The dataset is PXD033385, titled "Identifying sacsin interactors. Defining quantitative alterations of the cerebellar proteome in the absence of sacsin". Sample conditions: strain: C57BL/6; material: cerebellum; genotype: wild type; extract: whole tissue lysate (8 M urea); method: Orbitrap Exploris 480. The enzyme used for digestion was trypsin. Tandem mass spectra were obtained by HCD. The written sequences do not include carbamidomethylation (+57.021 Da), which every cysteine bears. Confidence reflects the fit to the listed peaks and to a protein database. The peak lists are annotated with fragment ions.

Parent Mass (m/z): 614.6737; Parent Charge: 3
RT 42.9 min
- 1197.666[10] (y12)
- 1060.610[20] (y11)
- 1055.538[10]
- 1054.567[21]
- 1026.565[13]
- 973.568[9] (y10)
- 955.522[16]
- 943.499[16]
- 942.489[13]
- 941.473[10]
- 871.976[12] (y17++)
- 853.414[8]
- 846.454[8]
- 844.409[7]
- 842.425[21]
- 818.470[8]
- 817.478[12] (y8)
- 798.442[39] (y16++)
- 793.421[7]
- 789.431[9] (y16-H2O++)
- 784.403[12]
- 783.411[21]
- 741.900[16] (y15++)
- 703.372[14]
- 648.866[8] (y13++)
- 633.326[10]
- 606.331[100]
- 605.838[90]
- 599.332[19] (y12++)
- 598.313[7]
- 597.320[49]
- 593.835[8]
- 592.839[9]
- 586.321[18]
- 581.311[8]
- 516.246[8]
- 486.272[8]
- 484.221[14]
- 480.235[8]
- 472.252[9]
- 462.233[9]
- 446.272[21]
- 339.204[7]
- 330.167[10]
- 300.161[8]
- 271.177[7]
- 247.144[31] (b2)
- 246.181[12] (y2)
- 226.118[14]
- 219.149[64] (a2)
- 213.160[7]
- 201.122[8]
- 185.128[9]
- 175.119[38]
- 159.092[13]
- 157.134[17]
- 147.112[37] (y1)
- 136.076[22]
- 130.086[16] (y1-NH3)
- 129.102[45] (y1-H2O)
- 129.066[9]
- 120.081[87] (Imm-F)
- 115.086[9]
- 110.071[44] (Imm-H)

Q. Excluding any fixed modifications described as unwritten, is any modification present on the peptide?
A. None.

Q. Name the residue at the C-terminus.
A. It is lysine (K).

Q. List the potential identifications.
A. VFLGEVHSGVSGTQVVVK
P(correct): 99%

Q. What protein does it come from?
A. Serine/threonine-protein kinase LMTK1 (Aatk, Q80YE4, Mus musculus), residues 140 to 157.

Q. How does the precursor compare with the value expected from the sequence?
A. The calculated value is m/z 614.6755, and the resulting error is -2.9 ppm.

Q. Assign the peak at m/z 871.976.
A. The ion y17++ accounts for m/z 871.976: the last 17 residues (FLGEVHSGVSGTQVVVK), charge 2+.